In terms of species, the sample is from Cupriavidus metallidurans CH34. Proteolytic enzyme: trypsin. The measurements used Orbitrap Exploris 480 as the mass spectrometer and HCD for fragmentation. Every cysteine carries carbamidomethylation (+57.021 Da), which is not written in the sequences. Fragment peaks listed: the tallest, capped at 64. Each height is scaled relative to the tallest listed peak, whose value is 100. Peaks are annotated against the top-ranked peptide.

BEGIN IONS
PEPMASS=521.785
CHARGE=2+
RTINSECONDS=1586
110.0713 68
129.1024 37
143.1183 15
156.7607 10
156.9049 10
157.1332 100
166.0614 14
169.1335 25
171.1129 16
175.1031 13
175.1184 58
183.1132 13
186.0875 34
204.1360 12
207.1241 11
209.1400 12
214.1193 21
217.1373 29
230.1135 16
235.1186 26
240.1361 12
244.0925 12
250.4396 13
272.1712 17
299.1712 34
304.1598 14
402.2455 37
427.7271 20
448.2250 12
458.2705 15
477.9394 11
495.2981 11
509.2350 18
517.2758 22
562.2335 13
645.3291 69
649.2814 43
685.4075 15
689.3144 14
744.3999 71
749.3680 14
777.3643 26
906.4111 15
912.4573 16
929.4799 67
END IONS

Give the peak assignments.
143.1183: a2, 171.1129: b2, 175.1184: y1, 299.1712: b3, 402.2455: y3, 427.7271: y7-H2O^2+, 517.2758: y4, 645.3291: y5, 744.3999: y6, 912.4573: y8-NH3, 929.4799: y8

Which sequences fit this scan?
  IGQVQDQVR (0.99)

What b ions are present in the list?
b2 and b3.

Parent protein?
Alanine--tRNA ligase (alaS, Q1LQ59), residues 731 to 739.

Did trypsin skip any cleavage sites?
None were missed.